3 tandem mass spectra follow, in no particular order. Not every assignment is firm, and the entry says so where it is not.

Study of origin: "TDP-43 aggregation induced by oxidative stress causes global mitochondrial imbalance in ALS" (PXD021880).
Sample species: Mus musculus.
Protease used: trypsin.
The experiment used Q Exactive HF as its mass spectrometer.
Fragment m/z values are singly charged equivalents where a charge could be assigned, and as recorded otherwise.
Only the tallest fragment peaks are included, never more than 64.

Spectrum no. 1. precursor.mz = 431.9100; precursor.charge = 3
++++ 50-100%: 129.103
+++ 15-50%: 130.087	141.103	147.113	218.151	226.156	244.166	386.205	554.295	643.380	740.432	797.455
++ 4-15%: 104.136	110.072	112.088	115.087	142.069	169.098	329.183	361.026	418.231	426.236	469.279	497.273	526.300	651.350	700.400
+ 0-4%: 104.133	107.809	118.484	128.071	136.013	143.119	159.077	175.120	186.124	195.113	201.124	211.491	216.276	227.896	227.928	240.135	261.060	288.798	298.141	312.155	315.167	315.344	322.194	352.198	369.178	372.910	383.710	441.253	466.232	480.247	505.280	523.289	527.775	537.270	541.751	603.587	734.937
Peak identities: y1 at 147.113, y2 at 218.151, y4 at 418.231, y6 at 643.380, y6²⁺ at 322.194, y7 at 740.432, b2 at 315.167, b3 at 386.205, b5 at 554.295, b6 at 651.350, y1-H2O at 129.103, y1-NH3 at 130.087, y2-NH3 at 201.124, y3-H2O at 329.183, b2-NH3 at 298.141, b3-NH3 at 369.178, b4-NH3 at 466.232, b5-NH3 at 537.270, a5 at 526.300, precursor-NH3³⁺ at 426.236, int. AP-CO at 141.103, int. AP at 169.098, int. PP at 195.113, int. PK at 226.156, int. APA at 240.135, int. PKAEA at 497.273, int. PPKAE at 523.289
Best candidate: K[+57.0215]EAPAPPKAEAK
ID confidence: about even
Lower-ranked matches: KE[+57.0215]APAPPKAEAK (less likely)
Localization is not certain.

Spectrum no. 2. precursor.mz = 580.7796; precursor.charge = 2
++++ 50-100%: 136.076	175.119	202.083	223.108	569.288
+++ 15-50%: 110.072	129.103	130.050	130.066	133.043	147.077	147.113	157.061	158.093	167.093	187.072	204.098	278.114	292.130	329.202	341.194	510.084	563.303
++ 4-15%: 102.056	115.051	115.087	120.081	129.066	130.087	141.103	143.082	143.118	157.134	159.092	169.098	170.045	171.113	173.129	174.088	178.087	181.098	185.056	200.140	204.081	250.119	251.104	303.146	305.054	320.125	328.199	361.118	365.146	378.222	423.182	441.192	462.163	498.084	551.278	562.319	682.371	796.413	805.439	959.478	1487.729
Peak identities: y1 at 147.113, y2 at 341.194, y4 at 569.288, y5 at 682.371, y6 at 796.413, y7 at 959.478, b2 at 202.083, b3 at 365.146, y1-H2O at 129.103, y1-NH3 at 130.087, y4-H2O at 551.278, b2-NH3 at 185.056, b4-NH3 at 462.163, a2 at 174.088, int. PMH[+57.0215] at 423.182, immonium H at 110.072, immonium Y at 136.076
Best candidate: SNYNLPMH[+57.0215]K
ID confidence: more likely than not

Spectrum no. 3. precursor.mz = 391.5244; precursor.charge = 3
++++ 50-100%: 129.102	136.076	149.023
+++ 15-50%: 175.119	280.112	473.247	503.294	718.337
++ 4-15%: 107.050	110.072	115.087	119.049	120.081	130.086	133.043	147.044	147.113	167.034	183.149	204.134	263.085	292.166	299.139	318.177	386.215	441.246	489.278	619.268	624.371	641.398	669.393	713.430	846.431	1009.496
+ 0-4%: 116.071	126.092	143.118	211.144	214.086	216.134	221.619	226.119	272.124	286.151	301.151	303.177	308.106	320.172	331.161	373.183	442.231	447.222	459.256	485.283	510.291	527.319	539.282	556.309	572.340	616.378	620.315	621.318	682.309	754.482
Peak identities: y1 at 147.113, y2 at 204.134, y3 at 318.177, y4 at 447.222, y5 at 619.268, y6 at 718.337, y7 at 846.431, y8 at 1009.496, y1-H2O at 129.102, y1-NH3 at 130.086, y3-NH3 at 301.151, a2 at 299.139, immonium Y at 136.076
Best candidate: YYKVD[+57.0215]ENGK
ID confidence: more likely than not
Lower-ranked matches: YYKVDE[+57.0215]NGK (less likely)
Localization is not certain.